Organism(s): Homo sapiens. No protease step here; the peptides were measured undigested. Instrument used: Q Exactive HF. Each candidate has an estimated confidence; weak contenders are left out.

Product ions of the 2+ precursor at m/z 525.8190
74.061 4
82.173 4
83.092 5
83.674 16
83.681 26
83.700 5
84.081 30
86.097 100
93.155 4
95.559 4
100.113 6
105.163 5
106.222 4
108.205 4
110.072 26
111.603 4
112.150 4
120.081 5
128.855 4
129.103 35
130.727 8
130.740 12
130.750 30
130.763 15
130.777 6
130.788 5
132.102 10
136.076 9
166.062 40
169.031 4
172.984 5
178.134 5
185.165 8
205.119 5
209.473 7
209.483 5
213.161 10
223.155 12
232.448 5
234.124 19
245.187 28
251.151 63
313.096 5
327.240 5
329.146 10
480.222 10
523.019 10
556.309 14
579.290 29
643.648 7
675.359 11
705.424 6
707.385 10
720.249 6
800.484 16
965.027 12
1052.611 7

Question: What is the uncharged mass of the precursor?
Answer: Applying (m/z − 1.00728) × 2 yields 1049.623 Da.

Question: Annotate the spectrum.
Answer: y1 +L 132.102; y2 +L 245.187; y7 800.484; b2 +IH 251.151; b4 +ND 480.222; b5 +V 579.290; b6 +K 707.385; a2 223.155; int(VKV) 327.240; int(NDV) 329.146; K-NH3 immonium 84.081; L/I immonium 86.097; H immonium 110.072

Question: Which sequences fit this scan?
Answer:
- IHNDVKVLL | very high

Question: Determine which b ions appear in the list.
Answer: b2, b4, b5 and b6.

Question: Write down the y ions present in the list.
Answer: y1, y2 and y7.

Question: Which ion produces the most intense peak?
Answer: That peak, m/z 86.097, is L/I immonium: the immonium ion of leucine or isoleucine.

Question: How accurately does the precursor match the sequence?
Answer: The deviation from the calculated m/z of 525.8189 is +0.1 ppm.